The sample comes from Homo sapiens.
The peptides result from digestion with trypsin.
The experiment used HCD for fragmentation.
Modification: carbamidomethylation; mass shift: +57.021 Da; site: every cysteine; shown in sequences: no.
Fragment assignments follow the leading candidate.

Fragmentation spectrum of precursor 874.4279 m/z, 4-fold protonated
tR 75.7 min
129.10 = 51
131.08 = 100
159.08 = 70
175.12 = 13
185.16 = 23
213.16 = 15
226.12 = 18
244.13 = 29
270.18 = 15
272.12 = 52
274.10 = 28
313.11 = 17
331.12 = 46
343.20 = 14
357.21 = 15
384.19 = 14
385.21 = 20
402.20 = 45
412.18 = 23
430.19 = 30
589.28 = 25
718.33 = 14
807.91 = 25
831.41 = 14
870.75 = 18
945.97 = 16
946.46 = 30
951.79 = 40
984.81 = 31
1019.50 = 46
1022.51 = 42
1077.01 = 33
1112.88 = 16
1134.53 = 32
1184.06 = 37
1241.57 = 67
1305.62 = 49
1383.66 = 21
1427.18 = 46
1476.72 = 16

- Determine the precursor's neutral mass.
  Multiplying (m/z − 1.00728) by 4 gives a neutral mass of 3493.682 Da.

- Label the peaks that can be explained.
  175.12 = y1 | 589.28 = y4 | 718.33 = y5 | 831.41 = y6 | 807.91 = y12(2+) | 945.97 = y14(2+) | 1019.50 = y15(2+) | 1077.01 = y16(2+) | 1134.53 = y17(2+) | 1184.06 = y18(2+) | 1241.57 = y19(2+) | 1305.62 = y20(2+) | 870.75 = y20(3+) | 1383.66 = y22(2+) | 1427.18 = y23(2+) | 951.79 = y23(3+) | 1476.72 = y24(2+) | 984.81 = y24(3+) | 1022.51 = y25(3+) | 1112.88 = y28(3+) | 159.08 = b2 | 274.10 = b3 | 331.12 = b4 | 430.19 = b5 | 313.11 = b4-H2O | 412.18 = b5-H2O | 131.08 = a2 | 402.20 = a5 | 185.16 = internal VI-CO | 213.16 = internal VI | 244.13 = internal KD | 270.18 = internal GVI | 272.12 = internal DGV | 343.20 = internal VKD | 357.21 = internal IVSG | 385.21 = internal DGVI

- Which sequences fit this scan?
  SADGVIVSGVKDVDDFFEHERTFLLEYHNR [secure, 99%]

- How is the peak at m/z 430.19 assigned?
  Peak m/z 430.19 -> b5: the first 5 residues (SADGV), charge 1+.

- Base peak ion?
  m/z: 131.08 | Ion: a2 | Description: the first 2 residues (SA), charge 1+, minus CO